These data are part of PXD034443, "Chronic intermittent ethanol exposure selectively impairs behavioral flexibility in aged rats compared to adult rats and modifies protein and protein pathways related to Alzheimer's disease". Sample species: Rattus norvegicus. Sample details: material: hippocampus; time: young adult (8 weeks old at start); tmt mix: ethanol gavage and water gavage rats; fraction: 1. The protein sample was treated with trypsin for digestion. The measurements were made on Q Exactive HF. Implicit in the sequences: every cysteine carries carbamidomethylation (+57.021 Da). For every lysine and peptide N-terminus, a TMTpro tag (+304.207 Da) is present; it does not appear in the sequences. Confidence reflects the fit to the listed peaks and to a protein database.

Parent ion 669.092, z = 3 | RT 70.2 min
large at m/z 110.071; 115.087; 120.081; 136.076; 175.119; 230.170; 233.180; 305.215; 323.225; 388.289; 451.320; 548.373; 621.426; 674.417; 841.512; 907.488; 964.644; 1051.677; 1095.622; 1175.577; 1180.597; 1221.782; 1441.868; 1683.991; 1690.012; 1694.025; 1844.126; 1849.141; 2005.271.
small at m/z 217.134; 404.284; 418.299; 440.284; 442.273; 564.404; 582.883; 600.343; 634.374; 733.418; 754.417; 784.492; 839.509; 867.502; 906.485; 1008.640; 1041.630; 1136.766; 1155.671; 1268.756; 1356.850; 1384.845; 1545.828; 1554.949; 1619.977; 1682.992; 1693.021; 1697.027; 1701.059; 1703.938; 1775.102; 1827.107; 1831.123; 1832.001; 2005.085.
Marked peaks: 451.320 y1 +K, 564.404 y2 +I, 621.426 y3 +G, 784.492 y4 +Y, 841.512 y5 +G, 1041.630 y7 +SL, 1155.671 y8 +N, 1268.756 y9 +L, 964.644 b3 +KLN, 1051.677 b4 +S, 582.883 b5 2+ +L, 1221.782 b6 +G, 1384.845 b7 +Y, 1441.868 b8 +G, 1554.949 b9 +I, 1356.850 a7, 2005.271 p, 136.076 immonium Y, 305.215 tag ion
Possible identities:
- KLNSLGYGIK	99%
PTMs: only the fixed ones
Source protein: Transcription termination factor 2, mitochondrial (Mterf2, Q5XIE2)
Location: 336-345